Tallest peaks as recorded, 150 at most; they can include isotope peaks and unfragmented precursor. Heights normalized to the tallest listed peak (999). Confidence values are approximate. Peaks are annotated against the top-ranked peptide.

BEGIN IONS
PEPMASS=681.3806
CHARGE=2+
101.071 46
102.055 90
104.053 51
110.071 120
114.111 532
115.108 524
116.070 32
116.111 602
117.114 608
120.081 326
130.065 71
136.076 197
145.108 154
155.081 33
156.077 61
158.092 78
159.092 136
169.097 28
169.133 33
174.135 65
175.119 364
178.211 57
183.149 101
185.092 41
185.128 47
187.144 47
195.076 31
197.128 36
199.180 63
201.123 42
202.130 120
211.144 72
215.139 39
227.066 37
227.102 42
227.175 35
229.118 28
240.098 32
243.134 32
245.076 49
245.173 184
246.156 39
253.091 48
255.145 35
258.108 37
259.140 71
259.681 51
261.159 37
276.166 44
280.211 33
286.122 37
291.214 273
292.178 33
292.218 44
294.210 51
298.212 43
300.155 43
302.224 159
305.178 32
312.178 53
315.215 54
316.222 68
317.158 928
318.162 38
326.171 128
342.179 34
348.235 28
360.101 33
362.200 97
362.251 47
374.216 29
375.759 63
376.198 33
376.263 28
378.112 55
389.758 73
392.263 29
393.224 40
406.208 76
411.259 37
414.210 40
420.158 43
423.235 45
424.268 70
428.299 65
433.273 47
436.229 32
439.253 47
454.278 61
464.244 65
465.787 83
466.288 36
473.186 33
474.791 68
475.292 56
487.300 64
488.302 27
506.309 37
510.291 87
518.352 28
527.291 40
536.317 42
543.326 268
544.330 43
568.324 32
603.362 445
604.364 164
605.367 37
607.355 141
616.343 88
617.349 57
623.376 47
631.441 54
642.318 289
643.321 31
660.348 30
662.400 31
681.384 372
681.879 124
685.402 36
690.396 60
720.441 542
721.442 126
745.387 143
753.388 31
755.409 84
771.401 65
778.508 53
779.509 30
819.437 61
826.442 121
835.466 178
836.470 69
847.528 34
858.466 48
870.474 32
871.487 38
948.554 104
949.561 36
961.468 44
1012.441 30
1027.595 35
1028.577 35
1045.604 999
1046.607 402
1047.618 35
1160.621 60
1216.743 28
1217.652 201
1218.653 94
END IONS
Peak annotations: 114.111 (tag reporter), 115.108 (tag reporter), 116.111 (tag reporter), 117.114 (tag reporter), 120.081 (immonium F), 145.108 (cleaved tag), 158.092 (y1-NH3), 174.135 (a1), 175.119 (y1), 183.149 (int. PL-CO), 185.128 (int. IA), 201.123 (int. LD-CO), 202.130 (b1), 211.144 (int. PL), 229.118 (int. LD), 259.140 (y2-NH3), 261.159 (int. LF), 276.166 (y2), 298.212 (int. IAL), 300.155 (int. DIA), 317.158 (b2), 318.162 (b2 isotope), 326.171 (int. DPL), 406.208 (y3-NH3), 414.210 (b3), 423.235 (y3), 439.253 (int. PLDI), 510.291 (int. PLDIA), 527.291 (b4), 536.317 (y4), 607.355 (y5), 623.376 (int. PLDIAL), 642.318 (b5), 643.321 (b5 isotope), 681.384 (parent^2), 720.441 (y6), 721.442 (y6 isotope), 755.409 (b6), 826.442 (b7), 835.466 (y7), 836.470 (y7 isotope), 948.554 (y8), 949.561 (y8 isotope), 1027.595 (y9-H2O), 1028.577 (y9-NH3), 1045.604 (y9), 1046.607 (y9 isotope), 1047.618 (y9 2nd isotope), 1160.621 (y10)
Leading candidate: [+144.1021]-GDPLDIALFTR
Estimated confidence: very high
Mods: an iTRAQ 4-plex tag on the N-terminus; Molecular formula: C59[13C]3H100N15[15N]O18; Error: -0.4 ppm; Explained intensity: 58%; Bonds covered: 10 of 10; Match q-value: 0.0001

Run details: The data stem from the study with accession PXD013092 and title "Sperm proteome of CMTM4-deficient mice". Sample: Mus musculus. Sample conditions: material: sperm; itraq mix: Cmtm4 knockout and wild type. The sample was digested using trypsin. Run on Q Exactive.